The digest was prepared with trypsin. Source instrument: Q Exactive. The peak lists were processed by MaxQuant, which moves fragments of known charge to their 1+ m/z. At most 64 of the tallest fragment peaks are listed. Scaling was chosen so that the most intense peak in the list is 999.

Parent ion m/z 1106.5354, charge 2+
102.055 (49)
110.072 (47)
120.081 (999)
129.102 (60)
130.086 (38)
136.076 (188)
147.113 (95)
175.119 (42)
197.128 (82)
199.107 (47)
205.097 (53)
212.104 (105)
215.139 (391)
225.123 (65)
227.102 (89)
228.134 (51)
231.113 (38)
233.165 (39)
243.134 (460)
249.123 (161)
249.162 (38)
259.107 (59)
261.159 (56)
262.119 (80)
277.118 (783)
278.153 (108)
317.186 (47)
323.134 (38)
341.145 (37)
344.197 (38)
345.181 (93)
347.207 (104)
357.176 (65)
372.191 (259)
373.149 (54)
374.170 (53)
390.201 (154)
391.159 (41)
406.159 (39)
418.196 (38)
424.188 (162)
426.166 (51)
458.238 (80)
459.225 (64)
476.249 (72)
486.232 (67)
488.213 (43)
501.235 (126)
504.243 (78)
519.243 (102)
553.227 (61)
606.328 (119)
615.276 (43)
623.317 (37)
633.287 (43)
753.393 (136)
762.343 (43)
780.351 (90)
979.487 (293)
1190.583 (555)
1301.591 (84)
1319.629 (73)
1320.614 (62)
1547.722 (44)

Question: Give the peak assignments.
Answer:
* 147.113 = y1 +K
* 278.153 = y2 +M
* 606.328 = y5 +NTL
* 753.393 = y6 +F
* 979.487 = y8 +PE
* 1190.583 = y10 +PN
* 1319.629 = y11 +E
* 243.134 = b2 +EI
* 390.201 = b3 +F
* 519.243 = b4 +E
* 780.351 = b7 +FGG
* 129.102 = y1-H2O
* 130.086 = y1-NH3
* 225.123 = b2-H2O
* 372.191 = b3-H2O
* 501.235 = b4-H2O
* 762.343 = b7-H2O
* 102.055 = a1
* 215.139 = a2
* 199.107 = int. EP-CO
* 205.097 = int. FG
* 212.104 = int. PN
* 227.102 = int. EP
* 228.134 = int. GGI
* 233.165 = int. IF-CO
* 249.123 = int. FE-CO
* 259.107 = int. FE-H2O
* 261.159 = int. IF
* 262.119 = int. FN
* 277.118 = int. FE
* 323.134 = int. EPN-H2O
* 341.145 = int. EPN
* 357.176 = int. GGIE
* 373.149 = int. EFN-H2O
* 374.170 = int. PEF
* 391.159 = int. EFN
* 424.188 = int. FEF
* 476.249 = int. FNTL
* 488.213 = int. NPEF
* 120.081 = immonium F

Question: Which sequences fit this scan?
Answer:
1. EIFEFGGIEPNPEFNTLMK (confident, 99%)